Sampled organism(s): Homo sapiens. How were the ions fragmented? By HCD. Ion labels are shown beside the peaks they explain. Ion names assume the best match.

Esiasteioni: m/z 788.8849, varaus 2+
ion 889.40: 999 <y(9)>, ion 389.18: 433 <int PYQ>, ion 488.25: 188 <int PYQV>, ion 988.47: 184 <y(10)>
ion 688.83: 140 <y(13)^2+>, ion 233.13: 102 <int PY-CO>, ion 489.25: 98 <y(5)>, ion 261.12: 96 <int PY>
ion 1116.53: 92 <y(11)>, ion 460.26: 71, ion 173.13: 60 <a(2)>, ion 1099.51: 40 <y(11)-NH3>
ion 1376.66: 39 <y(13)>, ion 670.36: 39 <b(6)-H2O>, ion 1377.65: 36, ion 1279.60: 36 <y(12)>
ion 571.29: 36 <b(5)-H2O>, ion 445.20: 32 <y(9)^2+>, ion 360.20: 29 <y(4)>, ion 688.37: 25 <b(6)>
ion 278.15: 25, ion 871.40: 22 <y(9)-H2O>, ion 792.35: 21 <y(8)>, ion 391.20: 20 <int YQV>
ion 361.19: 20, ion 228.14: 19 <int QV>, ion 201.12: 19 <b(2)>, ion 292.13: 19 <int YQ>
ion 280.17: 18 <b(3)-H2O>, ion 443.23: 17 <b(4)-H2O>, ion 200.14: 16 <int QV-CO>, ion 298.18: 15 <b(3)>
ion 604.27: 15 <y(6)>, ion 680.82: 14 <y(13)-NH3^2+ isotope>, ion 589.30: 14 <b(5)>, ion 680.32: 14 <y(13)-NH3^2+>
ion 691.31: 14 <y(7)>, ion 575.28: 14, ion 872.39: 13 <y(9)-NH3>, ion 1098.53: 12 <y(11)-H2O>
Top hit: SLPYQVPTSDEGGAR
Reliability: 0.99
Modifications: none
Error: +1.5 ppm
Intensity explained: 95%
From protein: Calcium-binding and coiled-coil domain-containing protein 2 (CALCOCO2, Q13137)
Protein positions: 355-369
Protein's organism: Homo sapiens
Neutral mass: 1575.755 Da
Residues whose order the peaks leave open: S1-L2, G12-R15